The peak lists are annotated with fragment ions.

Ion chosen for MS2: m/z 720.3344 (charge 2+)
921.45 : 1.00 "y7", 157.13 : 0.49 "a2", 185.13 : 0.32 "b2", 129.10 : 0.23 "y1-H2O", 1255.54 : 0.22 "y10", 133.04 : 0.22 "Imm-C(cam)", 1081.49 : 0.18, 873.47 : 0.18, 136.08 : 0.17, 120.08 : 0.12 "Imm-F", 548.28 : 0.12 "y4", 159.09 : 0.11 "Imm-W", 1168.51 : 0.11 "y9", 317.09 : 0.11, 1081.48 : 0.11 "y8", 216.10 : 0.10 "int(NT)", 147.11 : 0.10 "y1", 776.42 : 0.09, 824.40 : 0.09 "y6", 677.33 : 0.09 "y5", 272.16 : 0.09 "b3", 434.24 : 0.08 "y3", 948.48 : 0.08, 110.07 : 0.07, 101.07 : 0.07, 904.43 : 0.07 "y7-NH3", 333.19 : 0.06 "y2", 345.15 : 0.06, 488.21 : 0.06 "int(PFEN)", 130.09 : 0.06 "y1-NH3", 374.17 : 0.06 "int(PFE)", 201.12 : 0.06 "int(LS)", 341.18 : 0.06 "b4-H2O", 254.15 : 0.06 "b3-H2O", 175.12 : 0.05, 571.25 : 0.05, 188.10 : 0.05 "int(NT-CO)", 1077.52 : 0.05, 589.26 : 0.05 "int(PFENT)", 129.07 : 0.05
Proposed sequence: ALSSC[+57.0215]PFENTWK
Match confidence: almost certain, 99%
Elemental formula: C64H94N16O20S | Protein's organism: Trypanosoma brucei | Neutral mass: 1438.654 Da

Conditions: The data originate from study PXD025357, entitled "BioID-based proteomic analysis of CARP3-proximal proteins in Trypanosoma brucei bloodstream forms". The material is from Trypanosoma brucei. Sample conditions: material: cells; time: bloodstream form. Digestion protease: trypsin. Instrument: Q Exactive. Charge deconvolution was applied to those fragments whose charge was readable.